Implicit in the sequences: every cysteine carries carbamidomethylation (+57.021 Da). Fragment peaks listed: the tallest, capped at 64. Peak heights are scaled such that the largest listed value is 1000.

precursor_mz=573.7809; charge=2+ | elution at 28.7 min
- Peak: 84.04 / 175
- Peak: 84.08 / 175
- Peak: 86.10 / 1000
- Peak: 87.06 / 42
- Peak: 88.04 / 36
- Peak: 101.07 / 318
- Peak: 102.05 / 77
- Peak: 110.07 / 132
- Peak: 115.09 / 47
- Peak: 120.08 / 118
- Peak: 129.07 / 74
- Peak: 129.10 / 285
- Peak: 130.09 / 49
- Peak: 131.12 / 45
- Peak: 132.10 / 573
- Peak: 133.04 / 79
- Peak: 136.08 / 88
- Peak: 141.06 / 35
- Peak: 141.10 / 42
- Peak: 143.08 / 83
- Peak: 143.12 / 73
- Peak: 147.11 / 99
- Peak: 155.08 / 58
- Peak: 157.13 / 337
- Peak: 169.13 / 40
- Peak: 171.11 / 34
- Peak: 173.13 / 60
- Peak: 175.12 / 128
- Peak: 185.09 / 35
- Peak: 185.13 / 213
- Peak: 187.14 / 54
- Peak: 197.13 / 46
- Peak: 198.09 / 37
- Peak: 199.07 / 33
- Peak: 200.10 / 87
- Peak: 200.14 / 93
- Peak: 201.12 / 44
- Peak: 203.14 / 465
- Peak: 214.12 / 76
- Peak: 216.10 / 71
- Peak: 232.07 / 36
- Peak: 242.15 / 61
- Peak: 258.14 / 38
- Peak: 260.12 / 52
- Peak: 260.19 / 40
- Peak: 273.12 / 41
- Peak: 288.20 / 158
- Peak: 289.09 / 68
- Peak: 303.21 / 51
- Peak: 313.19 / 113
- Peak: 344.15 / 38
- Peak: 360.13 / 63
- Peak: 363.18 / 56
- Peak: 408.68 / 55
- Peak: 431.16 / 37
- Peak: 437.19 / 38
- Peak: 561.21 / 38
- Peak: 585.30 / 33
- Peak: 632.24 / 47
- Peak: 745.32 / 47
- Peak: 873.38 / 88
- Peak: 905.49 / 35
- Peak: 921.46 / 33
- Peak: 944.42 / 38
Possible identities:
* ALQSGQCAGAAL (near certain)
Modifications: only the fixed ones
Elemental formula: C46H79N15O17S
Mass error: -2.3 ppm
Backbone bonds with an ion: 7 of 11
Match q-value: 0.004
Source protein: D-3-phosphoglycerate dehydrogenase (PHGDH, O43175)
Taxon: Homo sapiens
Measured neutral mass: 1145.547 Da
Peak labels:
- Peak: 84.04 / 175 "imm(Q-NH3)"
- Peak: 84.08 / 175 "unassigned"
- Peak: 86.10 / 1000 "imm(L/I)"
- Peak: 87.06 / 42 "unassigned"
- Peak: 88.04 / 36 "unassigned"
- Peak: 101.07 / 318 "imm(Q)"
- Peak: 102.05 / 77 "unassigned"
- Peak: 110.07 / 132 "unassigned"
- Peak: 115.09 / 47 "internal-AA-CO"
- Peak: 120.08 / 118 "unassigned"
- Peak: 129.07 / 74 "internal-AG"
- Peak: 129.10 / 285 "unassigned"
- Peak: 130.09 / 49 "unassigned"
- Peak: 131.12 / 45 "unassigned"
- Peak: 132.10 / 573 "y1"
- Peak: 133.04 / 79 "imm(C(cam))"
- Peak: 136.08 / 88 "unassigned"
- Peak: 141.06 / 35 "unassigned"
- Peak: 141.10 / 42 "unassigned"
- Peak: 143.08 / 83 "internal-AA"
- Peak: 143.12 / 73 "unassigned"
- Peak: 147.11 / 99 "unassigned"
- Peak: 155.08 / 58 "unassigned"
- Peak: 157.13 / 337 "a2"
- Peak: 169.13 / 40 "unassigned"
- Peak: 171.11 / 34 "unassigned"
- Peak: 173.13 / 60 "unassigned"
- Peak: 175.12 / 128 "unassigned"
- Peak: 185.09 / 35 "unassigned"
- Peak: 185.13 / 213 "b2"
- Peak: 187.14 / 54 "unassigned"
- Peak: 197.13 / 46 "unassigned"
- Peak: 198.09 / 37 "internal-QS-H2O"
- Peak: 199.07 / 33 "unassigned"
- Peak: 200.10 / 87 "internal-AGA"
- Peak: 200.14 / 93 "unassigned"
- Peak: 201.12 / 44 "unassigned"
- Peak: 203.14 / 465 "y2"
- Peak: 214.12 / 76 "unassigned"
- Peak: 216.10 / 71 "internal-QS"
- Peak: 232.07 / 36 "internal-CA"
- Peak: 242.15 / 61 "internal-LQ"
- Peak: 258.14 / 38 "unassigned"
- Peak: 260.12 / 52 "unassigned"
- Peak: 260.19 / 40 "unassigned"
- Peak: 273.12 / 41 "internal-QSG"
- Peak: 288.20 / 158 "unassigned"
- Peak: 289.09 / 68 "internal-QC"
- Peak: 303.21 / 51 "unassigned"
- Peak: 313.19 / 113 "b3"
- Peak: 344.15 / 38 "unassigned"
- Peak: 360.13 / 63 "internal-QCA"
- Peak: 363.18 / 56 "unassigned"
- Peak: 408.68 / 55 "unassigned"
- Peak: 431.16 / 37 "unassigned"
- Peak: 437.19 / 38 "unassigned"
- Peak: 561.21 / 38 "unassigned"
- Peak: 585.30 / 33 "b6"
- Peak: 632.24 / 47 "unassigned"
- Peak: 745.32 / 47 "b7"
- Peak: 873.38 / 88 "b9"
- Peak: 905.49 / 35 "unassigned"
- Peak: 921.46 / 33 "unassigned"
- Peak: 944.42 / 38 "b10"

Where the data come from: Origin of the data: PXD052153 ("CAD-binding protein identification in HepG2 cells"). Sample origin: Homo sapiens. Conditions of this sample: strain: HepG2; material: cell lysate; genotype: stable expression of FLAG-tagged CAD; treatment: pull-down with bait FLAG-CAD; extract: anti-FLAG M2 affinity purification, on-bead tryptic digest. Proteins were cut into peptides with trypsin. Instrument: Q Exactive; fragmentation: HCD.